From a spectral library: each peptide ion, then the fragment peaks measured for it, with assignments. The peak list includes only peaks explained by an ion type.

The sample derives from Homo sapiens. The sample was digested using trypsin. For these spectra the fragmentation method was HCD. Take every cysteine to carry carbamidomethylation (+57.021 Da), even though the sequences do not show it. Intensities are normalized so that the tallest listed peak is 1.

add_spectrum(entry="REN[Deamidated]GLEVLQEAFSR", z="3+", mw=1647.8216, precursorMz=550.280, peakList=[(101.072,0.083,"imm(Q)"),(102.056,0.170,"imm(E)"),(120.081,0.391,"imm(F)"),(158.093,0.098,"y1-17"),(175.119,0.350,"y1"),(185.165,0.219,"internal VL-28"),(213.160,0.133,"internal VL"),(215.139,0.265,"internal LE-28"),(242.151,0.096,"internal LQ"),(243.134,0.250,"internal LE"),(245.125,0.116,"y2-17"),(258.108,0.083,"internal QE"),(262.150,0.117,"y2"),(286.151,0.087,"b2"),(360.177,0.086,"y6-18(2+)"),(392.193,0.065,"y3-17"),(401.177,0.452,"b3"),(409.218,0.143,"y3"),(458.201,0.138,"b4"),(480.257,0.380,"y4"),(543.288,0.090,"a5"),(571.284,0.207,"b5"),(609.300,0.379,"y5"),(672.331,0.182,"a6"),(700.326,1.000,"b6"),(719.350,0.075,"y6-18"),(720.334,0.202,"y6-17"),(737.357,0.449,"y6"),(771.399,0.251,"a7"),(799.392,0.408,"b7"),(850.444,0.194,"y7"),(884.482,0.092,"a8"),(912.477,0.089,"b8")])
Probability correct: 99%